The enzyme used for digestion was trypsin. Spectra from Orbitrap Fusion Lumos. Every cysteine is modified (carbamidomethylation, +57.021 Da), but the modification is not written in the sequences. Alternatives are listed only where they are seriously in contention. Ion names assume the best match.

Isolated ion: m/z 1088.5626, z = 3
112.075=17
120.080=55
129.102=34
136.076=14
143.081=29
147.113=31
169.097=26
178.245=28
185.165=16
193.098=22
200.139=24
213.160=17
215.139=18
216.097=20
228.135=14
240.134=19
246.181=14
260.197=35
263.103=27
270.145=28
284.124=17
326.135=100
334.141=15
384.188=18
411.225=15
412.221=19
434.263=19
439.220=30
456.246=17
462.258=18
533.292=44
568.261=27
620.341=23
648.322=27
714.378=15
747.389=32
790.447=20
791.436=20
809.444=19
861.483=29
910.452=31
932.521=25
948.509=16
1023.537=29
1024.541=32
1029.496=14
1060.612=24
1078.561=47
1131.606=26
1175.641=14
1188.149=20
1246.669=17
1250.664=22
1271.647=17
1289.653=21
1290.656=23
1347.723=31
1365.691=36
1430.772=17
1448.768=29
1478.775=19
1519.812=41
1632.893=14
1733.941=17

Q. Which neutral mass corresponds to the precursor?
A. Neutral mass: 3262.666 Da; formula: (m/z − 1.00728) × 3.

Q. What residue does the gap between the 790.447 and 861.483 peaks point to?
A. A difference of 71.036 is observed; it matches alanine (A), residue mass 71.037.

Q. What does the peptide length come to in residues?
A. Residues: 32.

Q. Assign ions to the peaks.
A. y1 +K at 147.11; y2 +V at 246.18; y4 +TS at 434.26; y5 +W at 620.34; y7 +GL at 790.45; y8 +A at 861.48; y9 +A at 932.52; y10 +K at 1060.61; y11 +D at 1175.64; y12 +A at 1246.67; y13 +T at 1347.72; y14 +T at 1448.77; y15 +A at 1519.81; y16 +I at 1632.89; y17 +T at 1733.94; y20 2+ +ENA at 1024.54; y22 2+ +TL at 1131.61; y23 2+ +L at 1188.15; b2 +AA at 143.08; y1-H2O at 129.10; y14-H2O at 1430.77; y29-H2O 2+ at 1478.78; PAT internal at 270.15; DPA internal at 284.12; AFD internal at 334.14; PATN internal at 384.19; immonium F at 120.08

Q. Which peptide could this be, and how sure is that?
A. {"AAFDPATNTLTLENATIATTADKAAGLWTSVK": 0.99}

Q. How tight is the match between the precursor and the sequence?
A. Calculation gives m/z 1088.5647, hence an error of -1.9 ppm.